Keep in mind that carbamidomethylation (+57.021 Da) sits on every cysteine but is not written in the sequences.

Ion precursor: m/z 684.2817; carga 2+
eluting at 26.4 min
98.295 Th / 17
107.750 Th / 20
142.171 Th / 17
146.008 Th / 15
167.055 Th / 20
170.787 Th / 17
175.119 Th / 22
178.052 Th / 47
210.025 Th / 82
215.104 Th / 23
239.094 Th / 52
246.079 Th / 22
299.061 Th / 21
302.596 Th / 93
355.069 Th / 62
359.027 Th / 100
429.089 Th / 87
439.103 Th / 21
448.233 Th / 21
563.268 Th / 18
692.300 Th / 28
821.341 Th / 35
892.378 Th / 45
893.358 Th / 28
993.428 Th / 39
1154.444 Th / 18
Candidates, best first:
#1 VDCTAEEDLCR (99%)
PTMs: only the fixed ones | Precursor error: -0.3 ppm | Intensity explained: 24% | Species: Aspergillus brasiliensis | Precursor neutral mass: 1366.549 Da
Labelled peaks: y(7)+ 892.378, y(8)+ 993.428, y(6)+ 821.341, y(5)+ 692.300, b(2)+ 215.104, y(1)+ 175.119, y(3)+ 448.233, y(4)+ 563.268

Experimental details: Sample from Aspergillus brasiliensis CBS 101740. Proteins were cut into peptides with trypsin. MS instrument: Q Exactive HF.